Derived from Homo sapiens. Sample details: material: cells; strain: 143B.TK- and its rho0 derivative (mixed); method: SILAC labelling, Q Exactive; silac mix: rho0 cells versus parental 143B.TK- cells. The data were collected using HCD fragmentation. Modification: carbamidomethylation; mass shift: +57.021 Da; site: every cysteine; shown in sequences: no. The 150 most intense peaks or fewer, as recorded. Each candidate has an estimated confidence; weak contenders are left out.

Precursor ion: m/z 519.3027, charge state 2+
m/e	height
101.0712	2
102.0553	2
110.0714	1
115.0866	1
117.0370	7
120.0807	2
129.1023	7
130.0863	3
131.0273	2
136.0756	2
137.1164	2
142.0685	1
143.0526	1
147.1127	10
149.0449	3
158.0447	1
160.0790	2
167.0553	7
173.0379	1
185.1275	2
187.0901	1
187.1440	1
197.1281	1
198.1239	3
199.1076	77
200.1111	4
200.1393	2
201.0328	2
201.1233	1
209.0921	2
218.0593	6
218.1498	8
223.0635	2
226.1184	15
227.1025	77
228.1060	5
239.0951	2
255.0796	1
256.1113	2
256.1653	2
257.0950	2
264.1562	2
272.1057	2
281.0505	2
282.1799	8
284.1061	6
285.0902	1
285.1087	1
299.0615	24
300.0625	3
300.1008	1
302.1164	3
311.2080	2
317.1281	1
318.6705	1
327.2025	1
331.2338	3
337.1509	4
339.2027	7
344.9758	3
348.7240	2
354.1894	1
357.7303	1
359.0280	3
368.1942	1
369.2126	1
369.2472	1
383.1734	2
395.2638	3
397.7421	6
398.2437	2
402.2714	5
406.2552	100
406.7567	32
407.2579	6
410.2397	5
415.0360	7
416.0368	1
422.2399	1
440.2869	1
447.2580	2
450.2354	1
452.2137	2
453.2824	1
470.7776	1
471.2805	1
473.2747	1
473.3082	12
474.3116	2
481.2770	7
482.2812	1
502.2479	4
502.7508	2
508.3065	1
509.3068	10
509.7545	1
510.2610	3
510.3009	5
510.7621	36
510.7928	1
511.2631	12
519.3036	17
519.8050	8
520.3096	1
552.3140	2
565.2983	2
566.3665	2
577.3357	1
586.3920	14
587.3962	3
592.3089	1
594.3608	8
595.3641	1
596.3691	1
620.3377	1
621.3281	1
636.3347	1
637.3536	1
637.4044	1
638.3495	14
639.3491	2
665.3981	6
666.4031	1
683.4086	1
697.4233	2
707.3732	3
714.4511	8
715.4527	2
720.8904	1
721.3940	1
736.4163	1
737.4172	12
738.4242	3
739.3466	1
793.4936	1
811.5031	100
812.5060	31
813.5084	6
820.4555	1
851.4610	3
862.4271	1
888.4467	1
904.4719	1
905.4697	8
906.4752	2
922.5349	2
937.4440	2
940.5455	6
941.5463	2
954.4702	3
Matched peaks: y1 +K = 147.1127 | y2 +A = 218.1498 | y3 +L = 331.2338 | y4 +A = 402.2714 | y5 +A = 473.3082 | y6 +I = 586.3920 | y7 +Q = 714.4511 | y7 2+ = 357.7303 | y8 +P = 811.5031 | y8 2+ = 406.2552 | y9 +E = 940.5455 | y9 2+ = 470.7776 | b2 +PE = 227.1025 | b4 +PQ = 452.2137 | b5 +I = 565.2983 | b6 +A = 636.3347 | b7 +A = 707.3732 | b8 +L = 820.4555 | y1-H2O = 129.1023 | y1-NH3 = 130.0863 | y2-H2O = 200.1393 | y2-NH3 = 201.1233 | y7-NH3 = 697.4233 | y8-NH3 2+ = 397.7421 | y9-H2O = 922.5349 | b2-H2O = 209.0921 | a2 = 199.1076 | parent-H2O 2+ = 510.3009 | parent-NH3 2+ = 510.7928 | parent 2+ = 519.3036 | int. IA = 185.1275 | int. PQ-CO = 198.1239 | int. PQ = 226.1184 | int. IAA = 256.1653 | int. AALA = 327.2025 | int. PQI = 339.2027 | int. IAAL = 369.2472 | int. PQIA = 410.2397 | int. PQIAA = 481.2770 | int. PQIAAL = 594.3608 | imm Q = 101.0712 | imm E = 102.0553 | a2 M+1 = 200.1111 | b2 M+1 = 228.1060 | y8-NH3 2+ M+1 = 398.2437 | y8 2+ M+1 = 406.7567 | y8 2+ M+2 = 407.2579 | y9 2+ M+1 = 471.2805 | y5 M+1 = 474.3116 | int. PQIAA M+1 = 482.2812 | parent 2+ M+1 = 519.8050 | parent 2+ M+2 = 520.3096 | y6 M+1 = 587.3962 | int. PQIAAL M+1 = 595.3641 | int. PQIAAL M+2 = 596.3691 | y7 M+1 = 715.4527 | y8 M+1 = 812.5060 | y8 M+2 = 813.5084 | y9 M+1 = 941.5463
Match: PEPQIAALAK
Confidence in the match: very high
Modified residues: none | Molecular formula: C47H80N12O14 | Calculated monoisotopic mass: 1036.5917 Da | Matched intensity: 70% | Protein: Condensin complex subunit 1 (NCAPD2, Q15021) | Taxon: Homo sapiens